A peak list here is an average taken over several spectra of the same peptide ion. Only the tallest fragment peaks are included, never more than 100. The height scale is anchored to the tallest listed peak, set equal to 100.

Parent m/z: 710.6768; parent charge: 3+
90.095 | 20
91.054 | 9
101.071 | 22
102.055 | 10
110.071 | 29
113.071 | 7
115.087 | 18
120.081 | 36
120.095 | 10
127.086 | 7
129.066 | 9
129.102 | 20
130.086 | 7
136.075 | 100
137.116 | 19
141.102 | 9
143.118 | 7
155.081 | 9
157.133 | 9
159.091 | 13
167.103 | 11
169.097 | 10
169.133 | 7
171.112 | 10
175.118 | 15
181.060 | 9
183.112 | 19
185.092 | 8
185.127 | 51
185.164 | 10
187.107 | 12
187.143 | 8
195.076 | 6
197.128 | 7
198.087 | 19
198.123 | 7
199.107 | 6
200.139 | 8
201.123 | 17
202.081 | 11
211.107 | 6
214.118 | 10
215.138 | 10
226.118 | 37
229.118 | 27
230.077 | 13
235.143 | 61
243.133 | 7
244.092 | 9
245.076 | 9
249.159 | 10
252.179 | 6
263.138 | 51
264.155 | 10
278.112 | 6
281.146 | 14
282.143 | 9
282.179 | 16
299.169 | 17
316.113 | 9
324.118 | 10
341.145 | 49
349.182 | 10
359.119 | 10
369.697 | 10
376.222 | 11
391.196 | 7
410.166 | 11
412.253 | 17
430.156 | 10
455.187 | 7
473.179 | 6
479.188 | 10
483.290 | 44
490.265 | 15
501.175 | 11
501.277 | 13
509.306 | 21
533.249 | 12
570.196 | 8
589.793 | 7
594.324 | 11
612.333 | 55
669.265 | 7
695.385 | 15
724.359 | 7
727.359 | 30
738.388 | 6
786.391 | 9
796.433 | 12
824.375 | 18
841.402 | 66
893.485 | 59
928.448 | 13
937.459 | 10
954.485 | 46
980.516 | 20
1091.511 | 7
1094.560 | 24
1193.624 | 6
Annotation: y1 (185.127); y2 (299.169); y3 (412.253); y4 (483.290); y5 (612.333); y6 (727.359); y7 (841.402); y8 (954.485); b2 (263.138); b3 (376.222); b4 (490.265); y2-NH3 (282.143); y5-H2O (594.324); y7-NH3 (824.375); y8-NH3 (937.459); a2 (235.143); int DEA (316.113); int PQD (341.145); int NDE (359.119); int YLN (391.196); int NDEA (430.156); int NPQD (455.187); int PQDC(cam) (501.175); imm Q (101.071); imm E (102.055); imm Y (136.075)
Proposed sequence: VYLNPQDC(cam)SVINDEALNR(+10) (prob. 99%)
Mods: carbamidomethylation on C8 and a heavy SILAC label on R18 | Elemental formula: C83[13C]6H142N22[15N]4O32S | Intensity explained: 44% | Cleavages seen: 11 of 17 | Protein: Putative glucose-6-phosphate 1-epimerase (yeaD, P39173) | Order not shown by the fragments: V1-Y2, P5-V10

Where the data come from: The analysed material came from Escherichia coli. Note that fragmentation was by HCD.